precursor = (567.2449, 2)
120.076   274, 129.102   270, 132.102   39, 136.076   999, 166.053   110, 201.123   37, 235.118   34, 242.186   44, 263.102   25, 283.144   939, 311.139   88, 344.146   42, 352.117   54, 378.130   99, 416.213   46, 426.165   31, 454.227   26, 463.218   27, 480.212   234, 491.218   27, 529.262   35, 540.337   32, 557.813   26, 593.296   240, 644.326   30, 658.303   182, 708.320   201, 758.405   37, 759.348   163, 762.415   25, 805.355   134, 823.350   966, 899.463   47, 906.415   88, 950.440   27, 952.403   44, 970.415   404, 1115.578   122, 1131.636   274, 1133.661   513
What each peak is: y1+ = 166.053 | y3+ = 352.117 | y4+ = 480.212 | y5+ = 593.296 | y6+ = 708.320 | y7+ = 823.350 | y8+ = 970.415 | b2+ = 311.139 | b3+ = 426.165 | y4-CH4SO+ = 416.213 | y6-CH4SO+ = 644.326 | y7-CH4SO+ = 759.348 | y8-CH4SO+ = 906.415 | y8-H2O+ = 952.403 | a2+ = 283.144 | internal LK = 242.186 | internal FD = 263.102 | internal DDL = 344.146 | internal FDD = 378.130 | immonium Y = 136.076
Likeliest peptide: YFDDLKGEM(+15.99) (99%)
Mods: oxidation on M9 | Elemental formula: C50H72N10O18S | Calculated mass: 1132.4747 Da | Backbone bonds with an ion: 7 of 8 | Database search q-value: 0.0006 | From protein: Ribosome biogenesis protein BMS1 homolog (BMS1, Q14692) | Precursor neutral mass: 1132.475 Da

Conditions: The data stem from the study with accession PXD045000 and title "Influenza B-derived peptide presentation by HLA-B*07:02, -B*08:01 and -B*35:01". Sample source (organism): Homo sapiens. The sample: strain: C1R.B*07:02; material: B-lymphoblastoid cells; genotype: transfected with HLA-B*07:02; treatment: uninfected; extract: HLA class I peptides immunopurified with W6/32 antibody; fraction: pool 8. The peptides were analyzed without enzymatic digestion. Data were collected on Q Exactive.